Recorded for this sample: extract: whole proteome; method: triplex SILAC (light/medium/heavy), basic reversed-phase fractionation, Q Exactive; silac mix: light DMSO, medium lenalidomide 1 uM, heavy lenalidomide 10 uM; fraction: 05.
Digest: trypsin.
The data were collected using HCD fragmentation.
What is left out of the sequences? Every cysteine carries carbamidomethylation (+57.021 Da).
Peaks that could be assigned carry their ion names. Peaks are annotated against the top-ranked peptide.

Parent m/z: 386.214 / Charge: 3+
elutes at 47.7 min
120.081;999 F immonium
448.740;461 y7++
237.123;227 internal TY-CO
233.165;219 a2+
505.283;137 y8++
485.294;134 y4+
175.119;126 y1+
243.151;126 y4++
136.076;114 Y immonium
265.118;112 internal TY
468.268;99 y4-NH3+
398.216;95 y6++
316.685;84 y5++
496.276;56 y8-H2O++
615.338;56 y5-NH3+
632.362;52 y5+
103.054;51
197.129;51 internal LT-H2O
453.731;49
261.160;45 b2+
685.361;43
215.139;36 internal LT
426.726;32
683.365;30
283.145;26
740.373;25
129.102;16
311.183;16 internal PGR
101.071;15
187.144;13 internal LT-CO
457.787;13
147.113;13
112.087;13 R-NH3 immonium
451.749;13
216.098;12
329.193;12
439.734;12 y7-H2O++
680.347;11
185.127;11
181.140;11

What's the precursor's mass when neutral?
Computed: 1155.620 Da. Method: (m/z − 1.00728) × 3.

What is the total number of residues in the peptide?
Length: 9 residues.

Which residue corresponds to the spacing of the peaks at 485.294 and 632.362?
That is a gap of 147.068, so it matches phenylalanine (F) (residue mass 147.068).

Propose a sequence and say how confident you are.
FLTYFPGRR
Confidence: 99%
Other possibilities: none found

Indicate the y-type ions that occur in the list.
y1, y4, y5, y6, y7 and y8.